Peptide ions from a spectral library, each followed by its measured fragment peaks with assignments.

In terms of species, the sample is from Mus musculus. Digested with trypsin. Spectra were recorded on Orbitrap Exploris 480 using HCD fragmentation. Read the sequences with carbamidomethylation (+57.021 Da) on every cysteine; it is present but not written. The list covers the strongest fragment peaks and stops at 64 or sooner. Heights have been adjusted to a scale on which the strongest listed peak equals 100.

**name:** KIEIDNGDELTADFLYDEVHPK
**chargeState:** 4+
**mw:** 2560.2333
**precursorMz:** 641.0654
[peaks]
(110.071,36) [immonium H]
(120.081,83) [immonium F]
(129.102,62) [y1-H2O]
(136.075,64) [immonium Y]
(140.071,15)
(145.097,22)
(147.113,18) [y1]
(173.092,21)
(175.119,29)
(185.092,23)
(187.144,13)
(197.128,17)
(201.123,18)
(203.102,17)
(213.087,29)
(215.139,29)
(231.098,11)
(233.164,16)
(235.107,20)
(243.133,15)
(244.165,49) [y2]
(245.076,27)
(261.160,11)
(263.102,19)
(274.186,15)
(288.119,41) [int TAD]
(306.159,20)
(334.140,17) [int ADF]
(342.129,13)
(371.229,22) [b3]
(381.224,27) [y3]
(407.193,13)
(435.186,13) [int TADF]
(457.155,42)
(480.295,12) [y4]
(481.205,18) [int DEVH]
(484.312,19) [b4]
(485.244,12)
(492.237,37)
(563.276,85)
(570.238,15)
(591.309,11)
(598.340,15)
(599.341,29) [b5]
(609.336,20) [y5]
(616.260,13)
(633.321,12)
(644.264,29)
(694.315,98)
(724.362,54) [y6]
(726.383,19)
(754.362,13)
(761.385,13)
(807.398,36)
(885.430,27) [b8]
(887.424,100) [y7]
(922.425,45)
(932.572,11)
(997.454,14) [b9-NH3]
(1000.509,39) [y8]
(1014.472,29) [b9]
(1051.471,41)
(1147.578,17) [y9]
(1262.596,16) [y10]
Est. probability: 0.99

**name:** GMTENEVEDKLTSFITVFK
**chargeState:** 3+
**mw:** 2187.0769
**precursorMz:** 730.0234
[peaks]
(110.071,15)
(113.071,100)
(120.081,65) [immonium F]
(129.102,61) [y1-H2O]
(130.086,14) [y1-NH3]
(136.075,18)
(144.081,12)
(147.113,30) [y1]
(157.097,8)
(159.077,12)
(159.092,11)
(161.074,51) [a2]
(171.092,75)
(173.129,7)
(175.119,15)
(187.071,18)
(189.069,25) [b2]
(199.088,11)
(199.181,8)
(201.123,16)
(203.102,17)
(212.103,9)
(213.086,7)
(215.139,10)
(226.119,10)
(229.116,8)
(231.096,14)
(244.091,14)
(244.130,7)
(244.167,7)
(256.108,14)
(261.156,7)
(272.104,7) [b3-H2O]
(290.115,10) [b3]
(294.181,37) [y2]
(300.159,8)
(328.128,11)
(343.160,8) [int NEV]
(345.141,8) [int TEN]
(355.175,35)
(393.250,13) [y3]
(460.290,8)
(474.179,9)
(494.298,20) [y4]
(561.335,21)
(607.385,9) [y5]
(659.370,7)
(674.423,25)
(754.461,8) [y6]
(787.508,18)
(839.503,7)
(841.487,19) [y7]
(885.471,11) [y15²⁺]
(915.562,51)
(942.531,33) [y8]
(1000.522,13) [y17²⁺]
(1044.604,97)
(1050.602,7)
(1055.617,18) [y9]
(1071.596,8)
(1072.594,9)
(1158.629,10)
(1159.636,20)
(1427.779,11) [y12]
Est. probability: 0.90

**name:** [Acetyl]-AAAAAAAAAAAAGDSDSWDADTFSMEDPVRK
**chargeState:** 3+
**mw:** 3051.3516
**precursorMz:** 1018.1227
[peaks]
(115.086,5) [int AA-CO]
(120.081,6) [immonium F]
(136.076,5)
(143.081,11) [int AA]
(147.113,4) [y1]
(159.092,5) [immonium W]
(169.097,7)
(175.119,4)
(185.092,33) [b2]
(199.180,4)
(214.118,24) [int AAA]
(228.134,7) [a3]
(240.133,4)
(256.129,70) [b3]
(257.161,5)
(284.196,5)
(285.156,21) [int AAAA]
(303.214,6) [y2]
(311.172,7)
(327.166,93) [b4]
(356.193,19)
(371.240,9)
(382.210,7)
(398.203,100) [b5]
(427.231,15)
(446.152,5)
(469.240,90) [b6]
(498.265,7)
(499.335,86) [y4]
(540.277,75) [b7]
(569.305,4)
(611.314,53) [b8]
(614.361,14) [y5]
(615.375,4)
(682.352,29) [b9]
(743.404,11) [y6]
(753.388,16) [b10]
(824.430,5) [b11]
(834.283,4)
(874.448,11) [y7]
(892.408,6) [y15²⁺]
(961.477,25) [y8]
(993.435,8) [y17²⁺]
(1050.941,4) [y18²⁺]
(1070.941,3) [y19-NH3²⁺]
(1079.460,17) [y19²⁺]
(1105.973,4) [y20-H2O²⁺]
(1108.544,13) [y9]
(1114.977,15) [y20²⁺]
(1150.496,13) [y21²⁺]
(1186.011,12) [y22²⁺]
(1209.594,25) [y10]
(1212.545,3)
(1221.531,11) [y23²⁺]
(1230.562,4)
(1257.050,8) [y24²⁺]
(1292.577,6) [y25²⁺]
(1324.623,16) [y11]
(1395.658,22) [y12]
(1510.682,20) [y13]
(1696.764,5) [y14]
(1697.742,5)
(1783.811,5)
(1784.792,4)
Est. probability: 0.99

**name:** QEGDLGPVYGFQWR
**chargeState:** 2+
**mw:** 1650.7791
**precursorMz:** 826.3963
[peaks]
(110.071,15)
(120.081,16) [immonium F]
(129.102,13)
(130.086,7)
(136.075,13) [immonium Y]
(147.113,16)
(169.134,13)
(175.119,14) [y1]
(185.165,7)
(197.128,8)
(199.107,25)
(199.180,79)
(201.123,8)
(212.103,15)
(213.086,7)
(215.139,11)
(227.102,34)
(227.175,30)
(229.118,7)
(230.113,12) [a2]
(235.119,13)
(241.081,17) [b2-NH3]
(243.134,11)
(245.075,12)
(258.109,8) [b2]
(259.091,9)
(328.114,10)
(340.194,7)
(344.141,14)
(356.220,8)
(358.161,9)
(364.161,12)
(367.123,11)
(399.150,11)
(412.146,23) [b4-H2O]
(413.130,25) [b4-NH3]
(443.213,8)
(477.245,13)
(494.299,8)
(498.219,10)
(512.234,7)
(517.306,8)
(583.236,8) [b6-NH3]
(605.305,9)
(654.359,8)
(693.345,30) [y5]
(751.409,100)
(781.389,8)
(817.388,18) [p-H2O²⁺]
(856.409,41) [y6]
(864.491,9)
(880.453,17)
(955.475,8) [y7]
(979.523,10)
(1052.530,52) [y8]
(1079.589,13)
(1109.553,72) [y9]
(1142.581,11)
(1180.632,25)
(1222.637,23) [y10]
(1279.700,19)
(1353.676,10)
(1378.767,14)
(1394.690,20) [y12]
Est. probability: 0.99

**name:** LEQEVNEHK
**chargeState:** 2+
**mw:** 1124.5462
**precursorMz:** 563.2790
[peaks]
(110.071,45) [immonium H]
(129.065,12)
(129.102,45) [y1-H2O]
(130.086,19) [y1-NH3]
(132.076,21)
(147.112,37) [y1]
(158.092,8)
(175.119,37)
(197.128,9)
(215.139,100) [a2]
(226.081,11)
(227.803,10)
(230.112,7) [int EQ-CO]
(240.096,24) [int EQ-H2O]
(240.129,8)
(243.133,42) [b2]
(258.107,17) [int EQ]
(266.160,21) [y2-H2O]
(267.107,10) [int EH]
(276.153,7)
(284.171,49) [y2]
(288.203,10)
(349.195,9)
(361.219,33)
(369.139,12)
(371.194,8) [b3]
(381.150,10) [int NEH]
(395.200,11) [y3-H2O]
(413.211,12) [y3]
(424.202,9)
(433.212,25) [y7-H2O²⁺]
(433.707,36) [y7-NH3²⁺]
(464.226,11)
(465.236,7)
(466.236,11)
(489.216,8)
(497.733,18) [y8-H2O²⁺]
(499.300,68)
(500.286,39)
(510.227,13) [y4-NH3]
(527.257,45) [y4]
(528.253,10)
(530.752,10)
(545.264,21)
(546.258,17)
(559.316,13)
(582.259,9)
(583.234,10)
(626.324,45) [y5]
(692.295,7)
(696.376,11)
(720.295,10)
(737.343,21)
(738.311,15)
(755.368,41) [y6]
(756.362,12)
(848.377,12)
(865.414,18) [y7-H2O]
(866.400,49) [y7-NH3]
(882.424,11)
(883.429,39) [y7]
(884.412,12)
(994.438,11)
(1012.466,21) [y8]
Est. probability: 0.99

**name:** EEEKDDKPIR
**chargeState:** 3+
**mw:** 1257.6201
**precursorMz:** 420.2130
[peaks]
(110.071,6)
(127.087,7)
(128.094,7)
(129.102,89)
(147.113,5)
(155.081,4)
(167.081,4)
(175.119,25) [y1]
(183.149,4)
(193.131,21) [y3²⁺]
(195.076,8)
(199.107,4)
(209.092,6)
(213.086,7)
(226.118,11)
(231.097,7) [a2]
(235.119,7)
(240.134,11)
(241.081,10) [b2-H2O]
(241.177,4)
(244.129,4) [int KD]
(248.665,3) [y4-NH3²⁺]
(283.118,3)
(288.203,11) [y2]
(314.693,11) [y5²⁺]
(355.158,5) [int EKD-H2O]
(359.152,4)
(367.244,4) [y3-H2O]
(368.228,6) [y3-NH3]
(371.187,4)
(372.203,4) [y6²⁺]
(373.168,3) [int EKD]
(385.255,100) [y3]
(393.659,4)
(394.156,4)
(401.213,7)
(402.168,9)
(403.159,8)
(404.195,9)
(408.539,5)
(411.175,10)
(414.209,8) [p-H2O³⁺]
(436.251,7) [y7²⁺]
(469.241,4)
(487.246,4)
(491.770,6) [y8-H2O²⁺]
(492.264,4) [y8-NH3²⁺]
(500.773,3) [y8²⁺]
(513.352,9) [y4]
(545.139,5)
(556.287,5) [y9-H2O²⁺]
(563.152,5)
(581.165,3)
(595.236,7)
(598.281,4)
(613.246,18) [b5-H2O]
(658.218,6)
(675.238,4)
(676.234,10)
(693.251,5)
(694.247,10)
(712.257,6)
(728.270,10) [b6-H2O]
(743.404,8) [y6]
Est. probability: 0.99